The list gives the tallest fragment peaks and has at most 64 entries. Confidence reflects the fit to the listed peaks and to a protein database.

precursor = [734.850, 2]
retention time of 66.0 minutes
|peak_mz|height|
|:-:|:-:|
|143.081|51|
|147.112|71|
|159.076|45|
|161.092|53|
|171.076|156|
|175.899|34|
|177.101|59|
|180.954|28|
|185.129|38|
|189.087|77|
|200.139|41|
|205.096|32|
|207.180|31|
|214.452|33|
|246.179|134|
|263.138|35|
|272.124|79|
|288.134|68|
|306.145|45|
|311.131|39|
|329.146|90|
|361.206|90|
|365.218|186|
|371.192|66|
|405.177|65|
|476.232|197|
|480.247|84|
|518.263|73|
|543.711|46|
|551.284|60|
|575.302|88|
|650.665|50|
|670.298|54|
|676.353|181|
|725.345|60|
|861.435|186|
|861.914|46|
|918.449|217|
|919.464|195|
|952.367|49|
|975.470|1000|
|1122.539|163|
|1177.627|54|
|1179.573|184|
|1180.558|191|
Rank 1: TSTGFGGGGATVDDVK - 0.99
Modifications: none | Molecular formula: C61H97N17O25 | Bond coverage: 12 of 15 | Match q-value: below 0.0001 | Source protein: Deoxyribose-phosphate aldolase (deoC, Q6MGR8) | Organism: Bdellovibrio bacteriovorus | Stretches of unproven order: T1-S2, G8-A10
Interpreted peaks: 147.112 y1, 159.076 TG internal, 161.092 a2, 171.076 b2-H2O, 177.101 GF-CO internal, 189.087 b2, 205.096 GF internal, 246.179 y2, 272.124 b3-H2O, 288.134 TGF-H2O internal, 306.145 TGF internal, 329.146 b4-H2O, 361.206 y3, 476.232 y4, 575.302 y5, 676.353 y6, 861.435 y9, 918.449 y10, 975.470 y11, 1122.539 y12, 1179.573 y13

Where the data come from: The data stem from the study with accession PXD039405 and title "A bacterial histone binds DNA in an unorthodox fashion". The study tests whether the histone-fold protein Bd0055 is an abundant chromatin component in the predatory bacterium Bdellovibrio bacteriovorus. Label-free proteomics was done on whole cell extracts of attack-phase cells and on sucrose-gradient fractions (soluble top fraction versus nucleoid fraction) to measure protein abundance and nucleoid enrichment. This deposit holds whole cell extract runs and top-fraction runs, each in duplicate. The sample: organism: Bdellovibrio bacteriovorus; material: cells; extract: whole cell extract; method: Q Exactive, HCD, 120 min gradient. Digestion was done with trypsin. Fragmented by HCD.